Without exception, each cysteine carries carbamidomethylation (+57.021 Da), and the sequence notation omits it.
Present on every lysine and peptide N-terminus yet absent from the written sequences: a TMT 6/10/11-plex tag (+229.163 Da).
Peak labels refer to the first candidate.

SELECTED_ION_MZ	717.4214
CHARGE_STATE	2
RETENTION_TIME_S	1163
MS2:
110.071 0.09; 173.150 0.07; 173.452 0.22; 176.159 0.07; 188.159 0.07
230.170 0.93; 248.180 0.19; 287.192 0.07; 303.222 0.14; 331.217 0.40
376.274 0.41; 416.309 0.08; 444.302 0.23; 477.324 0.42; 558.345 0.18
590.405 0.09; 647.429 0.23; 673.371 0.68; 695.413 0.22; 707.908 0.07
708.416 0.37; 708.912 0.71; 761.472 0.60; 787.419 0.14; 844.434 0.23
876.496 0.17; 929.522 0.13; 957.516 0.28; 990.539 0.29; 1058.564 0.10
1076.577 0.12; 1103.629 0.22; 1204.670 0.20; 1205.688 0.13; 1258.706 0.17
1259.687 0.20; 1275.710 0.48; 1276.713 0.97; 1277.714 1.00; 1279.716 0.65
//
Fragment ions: y(1) (376.274) | y(2) (477.324) | y(3) (590.405) | y(4) (647.429) | y(5) (761.472) | y(6) (876.496) | y(7) (990.539) | y(8) (1103.629) | b(1) (331.217) | b(2) (444.302) | b(3) (558.345) | b(4) (673.371) | b(5) (787.419) | b(6) (844.434) | b(7) (957.516) | b(8) (1058.564) | a(1) (303.222) | a(2) (416.309) | a(7) (929.522) | precursor-H2O++ (708.416) | precursor-NH3++ (708.912) | cleaved tag (230.170)
Plausible peptides: {"TLNDNGITK": "confident"}
PTMs: only the fixed ones; Monoisotopic mass: 1432.8291 Da; Matched intensity: 58%; Backbone bonds with an ion: 8 of 8; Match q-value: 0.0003; Order taken from the database: none

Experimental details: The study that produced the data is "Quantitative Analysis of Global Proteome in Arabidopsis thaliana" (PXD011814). Sampled organism(s): Arabidopsis thaliana. Sample conditions: material: seedling. Proteolysis was carried out with trypsin. Mass spectrometer: Q Exactive. Fragmentation method: HCD.